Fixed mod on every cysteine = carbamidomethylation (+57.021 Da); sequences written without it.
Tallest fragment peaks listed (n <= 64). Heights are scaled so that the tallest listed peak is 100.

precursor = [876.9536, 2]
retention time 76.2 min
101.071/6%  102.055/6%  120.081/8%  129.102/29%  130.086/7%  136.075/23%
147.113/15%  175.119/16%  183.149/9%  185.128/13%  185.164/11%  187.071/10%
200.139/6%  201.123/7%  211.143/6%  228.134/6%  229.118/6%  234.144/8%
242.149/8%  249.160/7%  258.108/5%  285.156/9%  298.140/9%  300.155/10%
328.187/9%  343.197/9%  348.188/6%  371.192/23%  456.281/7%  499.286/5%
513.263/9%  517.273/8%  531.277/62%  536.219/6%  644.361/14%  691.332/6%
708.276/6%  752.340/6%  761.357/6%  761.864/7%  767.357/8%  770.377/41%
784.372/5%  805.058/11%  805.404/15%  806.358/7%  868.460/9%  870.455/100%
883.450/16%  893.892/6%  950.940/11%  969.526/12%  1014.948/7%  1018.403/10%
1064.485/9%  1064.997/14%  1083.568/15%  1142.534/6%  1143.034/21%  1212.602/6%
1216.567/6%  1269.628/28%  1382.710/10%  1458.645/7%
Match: LAGELGENVPELPAESK [0.99]
Elemental formula: C76H125N19O28
Precursor neutral mass: 1751.893 Da
Peaks accounted for: [(870.455, "y(8)"), (531.277, "y(5)"), (129.102, "y(1)-H2O"), (1269.628, "y(12)"), (371.192, "b(4)"), (883.450, "b(9)"), (1083.568, "y(10)"), (147.113, "y(1)"), (644.361, "y(6)"), (185.128, "b(2)"), (969.526, "y(9)"), (1382.710, "y(13)"), (300.155, "int. GEL"), (187.071, "int. GE"), (513.263, "y(5)-H2O"), (343.197, "a(4)"), (298.140, "int. PAE"), (183.149, "int. LP-CO"), (234.144, "y(2)"), (767.357, "b(8)-NH3"), (242.149, "b(3)"), (130.086, "y(1)-NH3"), (1212.602, "y(11)"), (211.143, "int. LP"), (102.055, "E immonium"), (258.108, "int. AGE")]

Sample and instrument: This sample is of Marchantia polymorpha origin. Experimental condition: run type: fraction series; material: thallus with rhizoids; pooled conditions: Tak-1, Tak-2, Mpfer-1, Mpmri-1; extract: strong cation exchange fractionation; fraction: SCX fraction 5. Enzymatic digestion was performed using trypsin. Fragmentation was carried out by HCD, with Q Exactive Plus as the instrument.